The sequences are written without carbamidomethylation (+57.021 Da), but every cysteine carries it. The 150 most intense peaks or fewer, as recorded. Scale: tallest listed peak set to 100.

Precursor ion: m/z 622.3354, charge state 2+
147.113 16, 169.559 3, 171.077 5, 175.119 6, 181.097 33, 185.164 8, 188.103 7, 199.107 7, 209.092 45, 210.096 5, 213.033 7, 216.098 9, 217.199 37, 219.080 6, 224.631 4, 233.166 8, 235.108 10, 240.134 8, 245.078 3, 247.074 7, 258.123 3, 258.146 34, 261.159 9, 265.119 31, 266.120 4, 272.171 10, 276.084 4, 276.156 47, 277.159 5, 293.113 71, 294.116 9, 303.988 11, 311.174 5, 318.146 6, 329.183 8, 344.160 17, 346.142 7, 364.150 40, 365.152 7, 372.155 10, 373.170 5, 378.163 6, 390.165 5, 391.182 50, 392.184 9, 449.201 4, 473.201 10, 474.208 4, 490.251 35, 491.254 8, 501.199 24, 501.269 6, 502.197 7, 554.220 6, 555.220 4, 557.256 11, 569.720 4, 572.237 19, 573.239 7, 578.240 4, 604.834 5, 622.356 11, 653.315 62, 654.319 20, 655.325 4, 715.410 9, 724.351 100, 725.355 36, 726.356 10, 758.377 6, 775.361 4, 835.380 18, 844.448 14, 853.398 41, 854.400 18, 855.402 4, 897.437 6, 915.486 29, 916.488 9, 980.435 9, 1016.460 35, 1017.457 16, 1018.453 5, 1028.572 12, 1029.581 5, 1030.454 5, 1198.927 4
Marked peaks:
175.119	y1
272.171	y2
715.410	y6
844.448	y7
915.486	y8
1028.572	y9
216.098	b2
329.183	b3
758.377	b7
311.174	b3-H2O
188.103	a2
916.488	y8 isotope
1029.581	y9 isotope
Potential peptides: {"NTLAETQTLPR": "fairly confident, 90%"}
PTMs: none | Molecular formula: C52H90N16O19 | Calculated mass: 1242.6568 Da | Neutral mass: 1242.656 Da | Order taken from the database: N1-T2, T6-Q7, T8-L9

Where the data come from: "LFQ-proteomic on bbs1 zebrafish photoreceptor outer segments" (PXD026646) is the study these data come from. The sample was obtained from Danio rerio. Experimental condition: material: photoreceptor outer segments (retina); genotype: bbs1 knockout; time: adult, 5 months; extract: sucrose gradient enriched outer segments. Protease: trypsin. Acquired on Q Exactive HF with HCD.